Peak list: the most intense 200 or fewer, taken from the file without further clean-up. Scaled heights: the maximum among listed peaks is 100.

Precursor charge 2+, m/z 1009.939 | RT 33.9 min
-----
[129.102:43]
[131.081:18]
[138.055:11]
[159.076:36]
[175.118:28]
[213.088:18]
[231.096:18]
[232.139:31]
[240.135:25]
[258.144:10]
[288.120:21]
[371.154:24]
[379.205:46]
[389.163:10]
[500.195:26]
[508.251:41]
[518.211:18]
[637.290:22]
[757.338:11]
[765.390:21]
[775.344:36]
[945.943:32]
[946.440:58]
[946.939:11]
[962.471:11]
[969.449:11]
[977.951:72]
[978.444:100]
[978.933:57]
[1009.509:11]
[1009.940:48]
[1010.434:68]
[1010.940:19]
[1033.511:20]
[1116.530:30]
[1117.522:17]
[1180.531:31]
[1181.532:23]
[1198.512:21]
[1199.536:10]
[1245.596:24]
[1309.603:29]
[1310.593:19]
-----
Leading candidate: SAETEKEM(+15.99)ANM(+15.99)KEEFGR (prob. 0.99)
Theoretical neutral mass: 2017.8721 Da
Share of listed intensity explained: 48%
Bonds covered: 11 of 16
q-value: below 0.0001
Ions assigned:
131.081 → a2
159.076 → b2
175.118 → y1
232.139 → y2
288.120 → b3
371.154 → b4-H2O
379.205 → y3
389.163 → b4
500.195 → b5-H2O
508.251 → y4
518.211 → b5
637.290 → y5
757.338 → b7-H2O
765.390 → y6
775.344 → b7
962.471 → y8-CH4SO
1009.940 → precursor++
1010.434 → precursor++ isotope
1010.940 → precursor++ 2nd isotope
1180.531 → y10-CH4SO
1181.532 → y10-CH4SO isotope

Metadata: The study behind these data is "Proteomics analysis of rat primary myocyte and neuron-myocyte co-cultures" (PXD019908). Origin (species): Rattus norvegicus. Proteins were subjected to digestion with trypsin. Which instrument? Q Exactive.